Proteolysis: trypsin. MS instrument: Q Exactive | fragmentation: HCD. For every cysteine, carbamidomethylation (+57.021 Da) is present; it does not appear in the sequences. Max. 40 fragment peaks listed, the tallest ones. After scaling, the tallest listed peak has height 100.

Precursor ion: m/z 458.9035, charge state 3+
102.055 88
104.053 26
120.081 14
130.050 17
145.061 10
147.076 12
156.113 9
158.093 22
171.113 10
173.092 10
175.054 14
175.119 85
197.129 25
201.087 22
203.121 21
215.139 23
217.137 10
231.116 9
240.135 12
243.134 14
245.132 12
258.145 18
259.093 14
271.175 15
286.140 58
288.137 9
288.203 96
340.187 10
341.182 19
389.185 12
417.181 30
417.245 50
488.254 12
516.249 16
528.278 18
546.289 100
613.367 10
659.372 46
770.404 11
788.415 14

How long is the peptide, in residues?
12 residues.

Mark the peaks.
102.055 [immonium E] | 104.053 [immonium M] | 145.061 [a(2)] | 158.093 [y(1)-NH3] | 171.113 [int(GL)] | 173.092 [int(AE-CO)] | 175.119 [y(1)] | 201.087 [int(AE)] | 203.121 [int(MV-CO)] | 215.139 [int(EI-CO)] | 217.137 [int(LM-CO)] | 231.116 [int(MV)] | 243.134 [int(EI)] | 245.132 [int(LM)] | 258.145 [a(3)] | 259.093 [int(EE)] | 271.175 [y(2)-NH3] | 286.140 [b(3)] | 288.203 [y(2)] | 389.185 [a(4)] | 417.181 [b(4)] | 417.245 [y(3)] | 488.254 [a(5)] | 516.249 [b(5)] | 528.278 [y(4)-H2O] | 546.289 [y(4)] | 659.372 [y(5)] | 770.404 [y(6)-H2O] | 788.415 [y(6)]

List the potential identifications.
N(+0.98)GLMVAEIEELR
Confidence: 0.98

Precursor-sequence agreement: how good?
Calc. m/z 458.9026, error +1.9 ppm.